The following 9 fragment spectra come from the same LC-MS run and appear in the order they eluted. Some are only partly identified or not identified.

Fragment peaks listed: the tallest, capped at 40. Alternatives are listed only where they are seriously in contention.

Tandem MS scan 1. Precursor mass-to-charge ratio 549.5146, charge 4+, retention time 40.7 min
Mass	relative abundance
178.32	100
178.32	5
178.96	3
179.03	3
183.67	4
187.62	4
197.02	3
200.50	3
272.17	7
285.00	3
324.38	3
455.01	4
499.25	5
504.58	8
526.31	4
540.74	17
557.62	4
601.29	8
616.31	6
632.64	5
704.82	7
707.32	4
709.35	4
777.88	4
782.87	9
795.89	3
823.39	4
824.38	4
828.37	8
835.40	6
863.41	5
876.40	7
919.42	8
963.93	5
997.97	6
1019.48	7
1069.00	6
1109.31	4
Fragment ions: 632.64 y17^3+ | 616.31 z11^2+ | 709.35 z12^2+ +W | 777.88 z13^2+ +H | 863.41 z15^2+ +GN | 704.82 c13^2+ | 782.87 c14^2+ +R | 919.42 c17^2+ +GES | 1019.48 c19^2+ +SL
Best candidate: ANNPGGNHWDTLNRGESSLR, 98%
Calculated monoisotopic mass: 2194.0264 Da | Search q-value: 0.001 | Precursor neutral mass: 2194.029 Da

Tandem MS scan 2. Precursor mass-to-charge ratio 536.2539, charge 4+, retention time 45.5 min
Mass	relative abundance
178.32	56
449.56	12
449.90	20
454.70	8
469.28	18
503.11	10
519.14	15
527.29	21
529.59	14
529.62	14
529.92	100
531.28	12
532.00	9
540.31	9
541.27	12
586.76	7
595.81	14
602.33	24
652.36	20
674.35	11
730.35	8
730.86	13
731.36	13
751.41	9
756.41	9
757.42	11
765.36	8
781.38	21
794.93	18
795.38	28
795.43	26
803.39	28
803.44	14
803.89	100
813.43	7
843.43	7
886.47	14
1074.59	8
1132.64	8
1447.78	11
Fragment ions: nothing assigned
Best candidate: unassigned
Precursor neutral mass: 2140.986 Da

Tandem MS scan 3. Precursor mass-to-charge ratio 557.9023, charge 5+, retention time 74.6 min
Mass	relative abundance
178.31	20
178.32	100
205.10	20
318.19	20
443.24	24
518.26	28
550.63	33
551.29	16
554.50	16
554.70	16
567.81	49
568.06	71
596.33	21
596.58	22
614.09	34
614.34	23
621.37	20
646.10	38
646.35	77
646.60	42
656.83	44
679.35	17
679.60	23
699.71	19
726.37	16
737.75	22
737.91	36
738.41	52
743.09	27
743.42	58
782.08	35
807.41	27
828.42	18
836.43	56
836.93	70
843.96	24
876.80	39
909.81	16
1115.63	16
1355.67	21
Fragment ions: nothing assigned
Best candidate: no peptide assigned
Precursor neutral mass: 2784.475 Da

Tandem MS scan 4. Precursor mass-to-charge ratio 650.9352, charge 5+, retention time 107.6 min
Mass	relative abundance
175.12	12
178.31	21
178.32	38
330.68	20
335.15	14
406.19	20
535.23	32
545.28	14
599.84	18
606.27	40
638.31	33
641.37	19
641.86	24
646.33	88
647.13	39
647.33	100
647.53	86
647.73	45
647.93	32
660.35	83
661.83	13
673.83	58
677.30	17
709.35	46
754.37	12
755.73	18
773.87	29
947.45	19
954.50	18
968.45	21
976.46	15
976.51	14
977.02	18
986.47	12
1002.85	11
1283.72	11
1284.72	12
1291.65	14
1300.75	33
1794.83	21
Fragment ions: nothing assigned
Best candidate: no confident match
Precursor neutral mass: 3249.640 Da

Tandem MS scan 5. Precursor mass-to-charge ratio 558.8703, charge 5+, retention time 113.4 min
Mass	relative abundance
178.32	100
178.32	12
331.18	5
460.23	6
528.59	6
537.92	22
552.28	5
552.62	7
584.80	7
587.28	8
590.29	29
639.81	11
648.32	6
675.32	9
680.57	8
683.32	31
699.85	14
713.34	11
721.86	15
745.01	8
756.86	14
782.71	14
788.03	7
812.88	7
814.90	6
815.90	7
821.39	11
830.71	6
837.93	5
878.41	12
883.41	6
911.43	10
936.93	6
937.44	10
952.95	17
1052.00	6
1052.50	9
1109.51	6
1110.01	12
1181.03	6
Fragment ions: nothing assigned
Best candidate: no confident match
Precursor neutral mass: 2789.315 Da

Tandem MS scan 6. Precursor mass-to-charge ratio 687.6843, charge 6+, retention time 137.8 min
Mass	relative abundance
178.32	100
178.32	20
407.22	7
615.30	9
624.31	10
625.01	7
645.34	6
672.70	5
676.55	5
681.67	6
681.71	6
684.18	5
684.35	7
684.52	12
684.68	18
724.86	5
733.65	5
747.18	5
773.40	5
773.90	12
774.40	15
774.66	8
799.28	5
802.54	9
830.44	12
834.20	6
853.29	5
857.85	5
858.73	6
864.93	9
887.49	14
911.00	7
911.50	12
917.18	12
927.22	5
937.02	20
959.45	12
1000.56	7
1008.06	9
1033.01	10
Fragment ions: nothing assigned
Best candidate: unassigned
Precursor neutral mass: 4120.062 Da

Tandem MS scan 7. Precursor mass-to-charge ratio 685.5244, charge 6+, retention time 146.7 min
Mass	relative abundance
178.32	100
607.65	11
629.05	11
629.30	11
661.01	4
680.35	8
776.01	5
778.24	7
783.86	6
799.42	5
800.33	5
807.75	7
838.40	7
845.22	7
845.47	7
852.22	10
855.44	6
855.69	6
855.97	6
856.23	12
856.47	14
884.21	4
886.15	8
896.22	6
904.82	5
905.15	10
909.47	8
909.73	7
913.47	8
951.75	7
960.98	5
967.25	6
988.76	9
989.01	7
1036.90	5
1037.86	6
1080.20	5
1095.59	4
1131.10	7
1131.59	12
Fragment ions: nothing assigned
Best candidate: no peptide assigned
Precursor neutral mass: 4107.103 Da

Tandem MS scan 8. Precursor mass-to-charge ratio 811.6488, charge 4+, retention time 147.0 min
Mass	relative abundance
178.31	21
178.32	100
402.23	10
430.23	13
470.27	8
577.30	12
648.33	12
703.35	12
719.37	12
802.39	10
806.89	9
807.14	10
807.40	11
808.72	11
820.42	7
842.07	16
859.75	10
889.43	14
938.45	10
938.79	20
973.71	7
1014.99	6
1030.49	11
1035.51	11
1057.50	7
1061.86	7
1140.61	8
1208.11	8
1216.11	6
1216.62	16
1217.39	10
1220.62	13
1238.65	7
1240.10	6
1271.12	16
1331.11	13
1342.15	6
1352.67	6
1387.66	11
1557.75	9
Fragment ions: nothing assigned
Best candidate: unidentified
Precursor neutral mass: 3242.566 Da
Several fragments fit a peptide of similar m/z: HLTTIYISHGDPDYYFGLDTLTAAFPDAK, charge 4, m/z 811.40; its peaks: 430.23 y4 | 577.30 y5 | 648.33 y6 | 719.37 y7 | 820.42 y8

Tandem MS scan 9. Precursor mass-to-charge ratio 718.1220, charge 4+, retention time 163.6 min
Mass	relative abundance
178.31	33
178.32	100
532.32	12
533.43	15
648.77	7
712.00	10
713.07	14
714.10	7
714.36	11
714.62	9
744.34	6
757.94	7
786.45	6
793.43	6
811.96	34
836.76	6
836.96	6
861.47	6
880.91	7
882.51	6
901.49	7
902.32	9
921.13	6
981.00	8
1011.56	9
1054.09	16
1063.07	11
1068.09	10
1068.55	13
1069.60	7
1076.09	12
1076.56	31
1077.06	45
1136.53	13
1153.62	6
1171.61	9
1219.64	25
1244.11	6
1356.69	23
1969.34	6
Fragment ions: nothing assigned
Best candidate: unknown
Precursor neutral mass: 2868.459 Da

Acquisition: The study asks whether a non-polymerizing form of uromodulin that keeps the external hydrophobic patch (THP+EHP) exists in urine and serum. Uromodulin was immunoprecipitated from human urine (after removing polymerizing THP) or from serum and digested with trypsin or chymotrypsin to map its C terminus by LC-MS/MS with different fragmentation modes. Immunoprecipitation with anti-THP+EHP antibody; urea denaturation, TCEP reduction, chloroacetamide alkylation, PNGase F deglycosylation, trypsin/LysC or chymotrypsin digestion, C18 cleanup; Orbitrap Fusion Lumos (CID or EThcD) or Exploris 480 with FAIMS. Enzyme: trypsin. How were the ions fragmented? By EThcD.